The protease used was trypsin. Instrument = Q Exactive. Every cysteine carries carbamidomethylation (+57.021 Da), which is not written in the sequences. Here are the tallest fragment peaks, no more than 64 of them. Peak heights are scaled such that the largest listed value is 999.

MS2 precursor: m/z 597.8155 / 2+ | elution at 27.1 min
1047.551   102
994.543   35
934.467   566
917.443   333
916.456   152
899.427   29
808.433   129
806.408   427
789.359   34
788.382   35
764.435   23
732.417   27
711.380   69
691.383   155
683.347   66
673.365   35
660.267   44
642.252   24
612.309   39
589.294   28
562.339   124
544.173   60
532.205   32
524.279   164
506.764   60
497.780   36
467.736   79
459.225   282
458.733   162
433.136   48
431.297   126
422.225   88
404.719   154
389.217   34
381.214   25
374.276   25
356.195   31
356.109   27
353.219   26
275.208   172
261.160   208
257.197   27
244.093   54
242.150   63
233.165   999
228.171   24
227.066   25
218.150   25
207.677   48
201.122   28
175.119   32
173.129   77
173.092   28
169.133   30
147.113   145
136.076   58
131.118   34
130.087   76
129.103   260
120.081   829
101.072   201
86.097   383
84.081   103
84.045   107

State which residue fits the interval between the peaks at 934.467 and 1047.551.
For a gap of 113.084, the match is leucine or isoleucine (L/I), with residue mass 113.084.

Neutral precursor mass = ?
Computed: 1193.616 Da. Method: (m/z − 1.00728) × 2.

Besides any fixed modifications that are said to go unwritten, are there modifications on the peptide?
No, none.

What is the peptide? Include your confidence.
FLQDEMGVKK (0.99)

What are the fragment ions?
84.05	imm E-H2O
84.08	imm K-NH3
86.10	imm L/I
101.07	imm Q
120.08	imm F
129.10	y_1-H2O
130.09	y_1-NH3
147.11	y_1
228.17	VK internal
233.17	a_2
242.15	LQ internal
244.09	QD internal
257.20	y_2-H2O
261.16	b_2
275.21	y_2
374.28	y_3
389.22	b_3
431.30	y_4
433.14	DEMG internal
458.73	y_8-H2O^2+
459.23	y_8-NH3^2+
467.74	y_8^2+
524.28	y_9^2+
562.34	y_5
589.29	precursor-NH3^2+
673.37	y_6-H2O
691.38	y_6
806.41	y_7
916.46	y_8-H2O
917.44	y_8-NH3
934.47	y_8
1047.55	y_9

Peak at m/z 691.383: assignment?
The m/z 691.383 peak is y_6, meaning the last 6 residues (EMGVKK), charge 1+.

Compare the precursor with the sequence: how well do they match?
Theory gives m/z 597.8130; the error is then +4.2 ppm.

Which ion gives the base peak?
At m/z 233.165 the ion is a_2, which denotes the first 2 residues (FL), charge 1+, minus CO.

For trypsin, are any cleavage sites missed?
1 (after K9).